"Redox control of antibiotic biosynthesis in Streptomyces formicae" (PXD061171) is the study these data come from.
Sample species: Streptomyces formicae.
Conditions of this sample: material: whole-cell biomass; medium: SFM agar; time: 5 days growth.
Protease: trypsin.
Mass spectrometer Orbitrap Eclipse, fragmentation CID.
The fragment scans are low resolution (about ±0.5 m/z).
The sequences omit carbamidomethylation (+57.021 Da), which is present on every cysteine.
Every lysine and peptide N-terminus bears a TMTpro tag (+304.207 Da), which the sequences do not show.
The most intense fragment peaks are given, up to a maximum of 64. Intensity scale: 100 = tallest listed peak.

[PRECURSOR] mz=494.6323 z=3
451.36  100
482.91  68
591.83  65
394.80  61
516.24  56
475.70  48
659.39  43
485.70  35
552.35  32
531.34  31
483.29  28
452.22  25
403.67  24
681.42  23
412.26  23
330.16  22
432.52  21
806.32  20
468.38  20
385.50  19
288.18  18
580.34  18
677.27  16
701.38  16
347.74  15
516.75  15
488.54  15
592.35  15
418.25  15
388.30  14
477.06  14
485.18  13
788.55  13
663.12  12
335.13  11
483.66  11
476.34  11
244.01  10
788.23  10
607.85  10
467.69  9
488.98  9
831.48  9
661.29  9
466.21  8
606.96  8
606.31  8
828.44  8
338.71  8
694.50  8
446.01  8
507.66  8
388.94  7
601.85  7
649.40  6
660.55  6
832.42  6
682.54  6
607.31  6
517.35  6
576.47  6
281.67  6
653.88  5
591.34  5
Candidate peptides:
1) LLQENEK	near certain
Calculated monoisotopic mass: 1480.8746 Da
Share of listed intensity explained: 34%
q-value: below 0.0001
From protein: Isoleucine--tRNA ligase (ileS, A0A291Q6K4)
Protein positions: 421-427
Residues the ladder does not order: none
Peak labels: 451.36 is y1 | 394.80 is b4++ | 516.24 is b6++ | 659.39 is b3 | 531.34 is b2 | 452.22 is y1 isotope | 412.26 is y4++ | 580.34 is y2 | 418.25 is b1 | 788.55 is b4 | 476.34 is y5++ | 694.50 is y3 | 660.55 is b3 isotope